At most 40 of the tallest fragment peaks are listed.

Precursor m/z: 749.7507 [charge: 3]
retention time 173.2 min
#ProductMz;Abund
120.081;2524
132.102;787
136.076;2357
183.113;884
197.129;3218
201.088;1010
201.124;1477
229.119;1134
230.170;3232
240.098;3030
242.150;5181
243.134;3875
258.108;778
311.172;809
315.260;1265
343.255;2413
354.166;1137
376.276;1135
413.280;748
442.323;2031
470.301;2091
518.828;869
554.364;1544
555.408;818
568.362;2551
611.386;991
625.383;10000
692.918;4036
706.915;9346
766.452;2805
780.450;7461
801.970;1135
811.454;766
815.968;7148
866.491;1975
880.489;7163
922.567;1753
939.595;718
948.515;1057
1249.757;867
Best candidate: (+229.16)-LVLNRNPVNYFAEVEQI, 0.70; or (+229.16)-LVLNRNPVNYFAEVEQL, 0.30
Measured neutral mass: 2246.230 Da
Peak identities (first sequence): 120.081 -> imm F, 132.102 -> y1, 136.076 -> imm Y, 197.129 -> internal PV, 201.088 -> internal AE, 201.124 -> internal EV-28, 229.119 -> internal EV, 230.170 -> intact tag, 240.098 -> internal EQ-18, 242.150 -> y2-18, 243.134 -> y2-17, 258.108 -> internal EQ, 311.172 -> internal NPV, 315.260 -> a1, 343.255 -> b1, 413.280 -> b5^2, 442.323 -> b2, 470.301 -> b6^2, 518.828 -> b7^2, 555.408 -> b3, 568.362 -> b8^2, 625.383 -> b9^2, 706.915 -> b10^2, 780.450 -> b11^2, 815.968 -> b12^2, 880.489 -> b13^2, 922.567 -> b6-17, 939.595 -> b6, 1249.757 -> b9

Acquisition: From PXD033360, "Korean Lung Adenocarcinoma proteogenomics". Sample species: Homo sapiens. Sample details: material: lung tissue; clinical group: never-smoker lung adenocarcinoma without EGFR or ALK alteration; extract: tryptic peptides, high-pH reversed-phase fraction, global proteome; fraction: 14. The protease here was trypsin. Instrument: Q Exactive (fragmentation by HCD).